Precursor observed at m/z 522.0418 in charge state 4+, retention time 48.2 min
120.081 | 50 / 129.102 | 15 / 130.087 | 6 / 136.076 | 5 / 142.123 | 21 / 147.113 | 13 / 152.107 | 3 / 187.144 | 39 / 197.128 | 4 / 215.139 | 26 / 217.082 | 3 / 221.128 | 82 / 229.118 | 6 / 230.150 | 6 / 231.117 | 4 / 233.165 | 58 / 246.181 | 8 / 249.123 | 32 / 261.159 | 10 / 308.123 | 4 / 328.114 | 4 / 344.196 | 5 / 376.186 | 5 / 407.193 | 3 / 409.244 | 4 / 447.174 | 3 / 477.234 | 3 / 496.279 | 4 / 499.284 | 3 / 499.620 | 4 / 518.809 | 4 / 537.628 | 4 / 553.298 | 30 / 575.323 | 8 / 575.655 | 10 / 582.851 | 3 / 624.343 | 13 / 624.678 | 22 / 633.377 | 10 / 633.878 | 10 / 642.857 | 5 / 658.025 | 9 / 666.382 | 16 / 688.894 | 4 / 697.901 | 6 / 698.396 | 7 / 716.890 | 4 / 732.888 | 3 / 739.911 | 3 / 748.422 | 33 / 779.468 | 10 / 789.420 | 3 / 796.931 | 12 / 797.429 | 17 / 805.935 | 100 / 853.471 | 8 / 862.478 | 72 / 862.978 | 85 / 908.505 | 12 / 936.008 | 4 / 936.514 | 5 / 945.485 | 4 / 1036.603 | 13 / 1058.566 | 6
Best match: ITFIDTETKKELLGSYVK (prob. 99%)
PTMs: none; Chemical formula: C96H157N21O30; Calculated monoisotopic mass: 2084.1405 Da; Intensity explained: 94%; Source protein: Serine/threonine-protein kinase PDIK1L (PDIK1L, Q8N165); Protein positions: 254-271; Protein's organism: Homo sapiens
Fragment assignments:
  147.113 y1
  246.181 y2
  409.244 y3
  496.279 y4
  553.298 y5
  666.382 y6
  779.468 y7
  908.505 y8
  1036.603 y9
  518.809 y9++
  582.851 y10++
  633.377 y11++
  697.901 y12++
  748.422 y13++
  499.284 y13+++
  805.935 y14++
  537.628 y14+++
  862.478 y15++
  575.323 y15+++
  936.008 y16++
  624.343 y16+++
  658.025 y17+++
  215.139 b2
  129.102 y1-H2O
  130.087 y1-NH3
  688.894 y12-H2O++
  739.911 y13-NH3++
  796.931 y14-H2O++
  797.429 y14-NH3++
  853.471 y15-H2O++
  197.128 b2-H2O
  344.196 b3-H2O
  187.144 a2
  217.082 internal DT
  221.128 internal TF-CO
  229.118 internal ID
  230.150 internal TK
  233.165 internal FI-CO
  249.123 internal TF
  261.159 internal FI
  308.123 internal GSY
  376.186 internal FID
  407.193 internal GSYV
  447.174 internal DTET
  477.234 internal TFID
  120.081 F immonium
  136.076 Y immonium
  499.620 y13+++ M+1
  575.655 y15+++ M+1
  624.678 y16+++ M+1
  633.878 y11++ M+1
  698.396 y12++ M+1
  862.978 y15++ M+1
  936.514 y16++ M+1

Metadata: Sampled organism(s): Homo sapiens. Digest: trypsin. Fragmentation by HCD.